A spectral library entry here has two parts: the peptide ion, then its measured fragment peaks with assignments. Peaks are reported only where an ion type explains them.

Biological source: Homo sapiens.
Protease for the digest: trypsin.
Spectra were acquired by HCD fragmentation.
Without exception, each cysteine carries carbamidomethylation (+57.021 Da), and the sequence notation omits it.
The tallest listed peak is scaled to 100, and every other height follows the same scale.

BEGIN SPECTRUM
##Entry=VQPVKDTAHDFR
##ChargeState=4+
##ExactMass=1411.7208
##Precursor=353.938
# mass;rel_int;Ion
110.072;21;imm H
120.081;4;imm F
169.134;31;internal PV-CO
175.119;17;y1
197.128;8;internal PV
211.108;13;b2-NH3
226.119;2;internal QP
228.134;16;b2
228.169;3;internal VK
244.129;2;internal KD
253.093;7;internal HD
287.640;43;y4^2
322.188;100;y2
323.159;7;y5^2
373.686;13;y6^2
395.872;37;y10^3
431.195;13;y7^2
437.214;35;y3
440.250;4;internal PVKD
486.733;4;y8-NH3^2
495.244;27;y8^2
544.779;17;y9^2
574.274;26;y4
645.308;10;y5
746.360;14;y6
861.384;24;y7
END SPECTRUM
Probability correct: 99%

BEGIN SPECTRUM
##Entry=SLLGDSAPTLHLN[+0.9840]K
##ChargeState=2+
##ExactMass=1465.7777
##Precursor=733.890
# mass;rel_int;Ion
129.102;8;y1-H2O
130.086;6;y1-NH3
147.112;9;y1
173.128;54;a2
187.144;10;internal TL-CO
201.123;69;b2
215.139;9;internal TL
251.150;7;internal LH
286.141;10;internal LGD
512.279;17;y4
633.844;11;y12^2
823.460;81;y7
894.505;14;y8
937.481;13;b10-H2O
981.538;39;y9
1096.559;17;y10
1153.581;100;y11
END SPECTRUM
Probability correct: 90%

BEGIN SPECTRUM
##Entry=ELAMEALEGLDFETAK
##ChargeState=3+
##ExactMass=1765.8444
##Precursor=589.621
# mass;rel_int;Ion
120.081;35;imm F
129.102;16;y1-H2O
130.086;8;y1-NH3
143.118;11;internal GL-CO
147.113;31;y1
171.113;13;internal GL
175.091;7;internal AM-CO
201.123;28;y2-NH3
203.085;9;internal AM
215.139;14;a2
229.118;7;internal LD
261.091;9;internal ME
296.161;7;b3-H2O
319.198;26;y3
332.128;27;internal AME
448.240;8;y4
595.309;43;y5
645.293;37;b6
710.334;100;y6
758.383;8;b7
823.427;10;y7
880.441;77;y8
1009.477;29;y9
END SPECTRUM
Probability correct: 99%